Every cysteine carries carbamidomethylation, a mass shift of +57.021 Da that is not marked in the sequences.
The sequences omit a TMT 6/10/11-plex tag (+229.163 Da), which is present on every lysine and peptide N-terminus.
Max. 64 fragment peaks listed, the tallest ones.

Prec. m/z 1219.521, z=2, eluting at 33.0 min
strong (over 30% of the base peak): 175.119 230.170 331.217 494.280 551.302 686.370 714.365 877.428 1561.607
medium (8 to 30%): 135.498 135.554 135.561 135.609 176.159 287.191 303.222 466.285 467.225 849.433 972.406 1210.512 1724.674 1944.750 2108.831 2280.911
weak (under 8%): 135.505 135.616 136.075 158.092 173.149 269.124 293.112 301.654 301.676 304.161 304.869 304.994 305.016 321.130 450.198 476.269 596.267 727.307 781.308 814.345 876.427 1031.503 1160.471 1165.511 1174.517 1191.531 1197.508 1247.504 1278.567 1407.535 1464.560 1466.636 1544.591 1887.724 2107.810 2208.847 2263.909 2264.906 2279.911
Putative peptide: TYGYYPGCSGMGTSMEYER (near certain)
Molecular formula: C102[13C]4H153N24[15N]O35S3
Explained intensity: 82%
Backbone bonds with an ion: 16 of 18
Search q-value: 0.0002
Observed mass: 2437.027 Da
Residues the ladder does not order: G10-M11, G12-T13
Marked peaks: b(5) = 877.43 | b(4) = 714.37 | y(14) = 1561.61 | b(1) = 331.22 | y(1) = 175.12 | cleaved tag = 230.17 | b(3) = 551.30 | a(4) = 686.37 | b(2) = 494.28 | a(5) = 849.43 | y(3) = 467.23 | parent-H2O++ = 1210.51 | y(15) = 1724.67 | a(1) = 303.22 | y(17) = 1944.75 | y(8) = 972.41 | a(2) = 466.29 | b(8) = 1191.53 | y(13) = 1464.56 | y(11) = 1247.50 | b(18) 13C = 2264.91 | y(10) = 1160.47 | b(11) = 1466.64 | y(4) = 596.27 | y(6) = 814.35 | y(18) = 2107.81 | y(14)++ = 781.31 | imm(Y) = 136.08 | b(7) = 1031.50 | b(2)-H2O = 476.27 | y(2) = 304.16 | y(16) = 1887.72 | y(3)-NH3 = 450.20 | b(18) = 2263.91 | y(14)-NH3 = 1544.59 | int. EY = 293.11 | y(12) = 1407.54 | b(9) = 1278.57 | y(5) = 727.31 | y(1)-NH3 = 158.09

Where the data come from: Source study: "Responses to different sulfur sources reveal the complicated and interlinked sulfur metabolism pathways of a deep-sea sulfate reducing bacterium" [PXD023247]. Sample species: Oceanidesulfovibrio marinus. Experimental condition: run type: fraction series; strain: CS1; material: cells. Cleaved with trypsin. Tandem mass spectra were obtained on Q Exactive Plus by means of HCD fragmentation.